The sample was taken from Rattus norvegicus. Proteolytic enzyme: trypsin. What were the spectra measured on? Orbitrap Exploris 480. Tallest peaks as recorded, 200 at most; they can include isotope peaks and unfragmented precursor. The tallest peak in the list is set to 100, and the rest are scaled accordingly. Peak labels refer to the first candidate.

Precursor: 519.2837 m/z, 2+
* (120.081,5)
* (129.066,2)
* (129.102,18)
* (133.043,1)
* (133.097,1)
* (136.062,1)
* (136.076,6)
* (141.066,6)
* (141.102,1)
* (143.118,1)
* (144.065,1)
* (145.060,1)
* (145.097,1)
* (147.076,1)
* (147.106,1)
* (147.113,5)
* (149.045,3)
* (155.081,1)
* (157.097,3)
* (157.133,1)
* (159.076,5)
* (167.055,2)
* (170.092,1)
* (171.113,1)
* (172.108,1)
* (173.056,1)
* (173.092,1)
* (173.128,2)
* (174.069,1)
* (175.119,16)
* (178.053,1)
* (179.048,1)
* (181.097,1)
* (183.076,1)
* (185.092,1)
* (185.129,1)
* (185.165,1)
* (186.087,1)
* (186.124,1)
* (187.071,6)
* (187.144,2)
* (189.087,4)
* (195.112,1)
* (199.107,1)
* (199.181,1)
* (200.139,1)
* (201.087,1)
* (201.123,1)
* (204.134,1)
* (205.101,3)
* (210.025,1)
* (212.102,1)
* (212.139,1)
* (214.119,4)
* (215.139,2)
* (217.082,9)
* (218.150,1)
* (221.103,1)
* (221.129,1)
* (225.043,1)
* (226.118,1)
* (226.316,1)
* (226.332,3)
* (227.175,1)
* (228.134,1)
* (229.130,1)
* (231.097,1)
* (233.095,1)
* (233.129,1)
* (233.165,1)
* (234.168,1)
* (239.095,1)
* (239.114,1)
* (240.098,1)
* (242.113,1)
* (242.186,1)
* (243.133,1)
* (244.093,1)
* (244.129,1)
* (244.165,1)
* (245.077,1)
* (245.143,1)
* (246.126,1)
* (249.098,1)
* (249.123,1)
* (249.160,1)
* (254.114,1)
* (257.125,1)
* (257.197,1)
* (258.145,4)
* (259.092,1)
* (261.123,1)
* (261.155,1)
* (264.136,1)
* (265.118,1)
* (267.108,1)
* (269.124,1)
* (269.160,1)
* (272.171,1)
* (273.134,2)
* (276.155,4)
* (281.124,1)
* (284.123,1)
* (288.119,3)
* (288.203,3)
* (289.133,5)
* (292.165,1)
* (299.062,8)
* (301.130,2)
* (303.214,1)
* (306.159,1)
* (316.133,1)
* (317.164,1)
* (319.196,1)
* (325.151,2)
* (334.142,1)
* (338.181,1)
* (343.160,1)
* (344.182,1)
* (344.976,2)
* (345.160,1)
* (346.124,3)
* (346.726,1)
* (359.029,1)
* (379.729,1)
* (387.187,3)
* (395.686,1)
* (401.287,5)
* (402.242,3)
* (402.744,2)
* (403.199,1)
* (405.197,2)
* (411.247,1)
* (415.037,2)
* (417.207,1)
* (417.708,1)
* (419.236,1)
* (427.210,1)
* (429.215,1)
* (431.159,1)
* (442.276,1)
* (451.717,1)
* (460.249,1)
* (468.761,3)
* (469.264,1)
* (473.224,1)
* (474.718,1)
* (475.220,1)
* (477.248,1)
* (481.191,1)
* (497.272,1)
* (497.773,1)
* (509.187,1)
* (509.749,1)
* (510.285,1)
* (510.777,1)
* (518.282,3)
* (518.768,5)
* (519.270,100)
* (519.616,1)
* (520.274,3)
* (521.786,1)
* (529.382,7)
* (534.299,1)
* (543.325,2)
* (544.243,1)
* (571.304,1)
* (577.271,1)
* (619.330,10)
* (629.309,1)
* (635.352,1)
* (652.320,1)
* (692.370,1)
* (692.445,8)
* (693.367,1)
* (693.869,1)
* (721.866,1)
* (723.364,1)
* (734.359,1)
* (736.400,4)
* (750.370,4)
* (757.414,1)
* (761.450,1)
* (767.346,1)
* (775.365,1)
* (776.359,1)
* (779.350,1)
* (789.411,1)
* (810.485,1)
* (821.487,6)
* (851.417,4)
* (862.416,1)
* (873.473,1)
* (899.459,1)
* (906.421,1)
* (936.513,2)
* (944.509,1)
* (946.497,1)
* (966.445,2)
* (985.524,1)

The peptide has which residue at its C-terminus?
R, arginine.

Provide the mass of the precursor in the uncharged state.
1036.553 Da, from (m/z − 1.00728) × 2.

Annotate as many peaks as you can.
175.119 y1, 288.203 y2, 401.287 y3, 529.382 y4, 692.445 y5, 346.726 y5++, 821.487 y6, 411.247 y6++, 936.513 y7, 468.761 y7++, 217.082 b2, 346.124 b3, 509.187 b4, 750.370 b6, 402.242 y6-H2O++, 460.249 y7-NH3++, 189.087 a2, 481.191 a4, 510.285 precursor-H2O++, 136.076 Y immonium, 402.744 y6-H2O++ M+1, 469.264 y7++ M+1

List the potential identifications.
TN[Deamidated]EYKIIR (firm, 99%)